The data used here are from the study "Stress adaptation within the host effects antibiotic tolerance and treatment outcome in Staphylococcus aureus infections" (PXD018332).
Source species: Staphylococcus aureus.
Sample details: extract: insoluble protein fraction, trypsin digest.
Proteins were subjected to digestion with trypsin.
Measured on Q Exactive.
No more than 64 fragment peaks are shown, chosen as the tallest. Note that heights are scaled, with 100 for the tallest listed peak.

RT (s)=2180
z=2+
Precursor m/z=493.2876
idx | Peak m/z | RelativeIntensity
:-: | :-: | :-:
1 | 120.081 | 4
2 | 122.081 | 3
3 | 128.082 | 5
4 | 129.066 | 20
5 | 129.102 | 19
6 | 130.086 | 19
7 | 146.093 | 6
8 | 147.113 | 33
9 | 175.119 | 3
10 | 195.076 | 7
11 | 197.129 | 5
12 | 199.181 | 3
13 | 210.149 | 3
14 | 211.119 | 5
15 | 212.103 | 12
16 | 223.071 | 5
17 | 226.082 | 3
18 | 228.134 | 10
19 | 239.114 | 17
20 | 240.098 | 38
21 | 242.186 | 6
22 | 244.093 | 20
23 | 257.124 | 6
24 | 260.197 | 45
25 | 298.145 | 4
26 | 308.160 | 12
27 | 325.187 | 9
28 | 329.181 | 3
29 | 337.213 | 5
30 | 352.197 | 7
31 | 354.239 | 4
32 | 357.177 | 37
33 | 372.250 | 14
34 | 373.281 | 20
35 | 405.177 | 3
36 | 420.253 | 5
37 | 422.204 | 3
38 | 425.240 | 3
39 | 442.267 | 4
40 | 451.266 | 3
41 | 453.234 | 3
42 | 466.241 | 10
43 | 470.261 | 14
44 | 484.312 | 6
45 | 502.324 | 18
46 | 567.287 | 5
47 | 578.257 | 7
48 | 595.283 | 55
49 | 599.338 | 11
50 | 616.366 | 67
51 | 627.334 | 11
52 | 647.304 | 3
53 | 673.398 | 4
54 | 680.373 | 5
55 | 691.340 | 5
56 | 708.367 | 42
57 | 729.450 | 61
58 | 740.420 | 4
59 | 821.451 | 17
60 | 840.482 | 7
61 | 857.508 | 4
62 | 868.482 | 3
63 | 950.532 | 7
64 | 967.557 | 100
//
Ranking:
1. QQINEILK [99%]
Mods: none
Protein: Putative TrmH family tRNA/rRNA methyltransferase (SAV0531, Q99W72)
Measured neutral mass: 984.561 Da
Residues the ladder does not order: none
Fragment assignments:
616.37	y5
729.45	y6
595.28	b5-18
260.20	y2
708.37	b6-18
240.10	b2-17
357.18	internal-INE
147.11	y1
244.09	internal-NE
373.28	y3
130.09	y1-17
129.10	y1-18
502.32	y4
239.11	b2-18
821.45	b7-18
470.26	internal-INEI
599.34	y5-17
466.24	b4-18
228.13	internal-IN
840.48	y7-17
352.20	b3-18
242.19	y2-18
257.12	b2
484.31	y4-18
420.25	y7-18^2
857.51	y7
226.08	internal-NE-18